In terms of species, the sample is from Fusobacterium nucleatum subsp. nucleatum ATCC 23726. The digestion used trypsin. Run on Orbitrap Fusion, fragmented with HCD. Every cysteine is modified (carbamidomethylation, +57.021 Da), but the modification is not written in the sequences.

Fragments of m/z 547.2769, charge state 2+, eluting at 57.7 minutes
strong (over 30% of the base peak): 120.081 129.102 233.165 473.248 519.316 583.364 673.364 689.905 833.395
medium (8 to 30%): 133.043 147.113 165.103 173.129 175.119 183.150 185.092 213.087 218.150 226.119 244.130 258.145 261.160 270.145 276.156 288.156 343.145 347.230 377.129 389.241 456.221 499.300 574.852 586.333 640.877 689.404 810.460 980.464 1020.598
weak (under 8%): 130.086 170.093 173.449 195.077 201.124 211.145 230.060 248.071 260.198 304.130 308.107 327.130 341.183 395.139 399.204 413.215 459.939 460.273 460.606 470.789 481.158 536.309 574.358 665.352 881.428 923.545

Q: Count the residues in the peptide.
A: Residues: 9.

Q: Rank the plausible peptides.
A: IFCSIPSNR (0.99)

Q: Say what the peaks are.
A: 120.081 is Imm-F | 133.043 is Imm-C(cam) | 173.129 is SI-CO internal | 175.119 is y1 | 183.150 is IP-CO internal | 185.092 is PS internal | 201.124 is SI internal | 211.145 is IP internal | 230.060 is CS-H2O internal | 233.165 is a2 | 248.071 is CS internal | 261.160 is b2 | 308.107 is FC internal | 377.129 is FCS-H2O internal | 395.139 is FCS internal | 456.221 is y4-NH3 | 473.248 is y4 | 586.333 is y5 | 673.364 is y6 | 833.395 is y7 | 980.464 is y8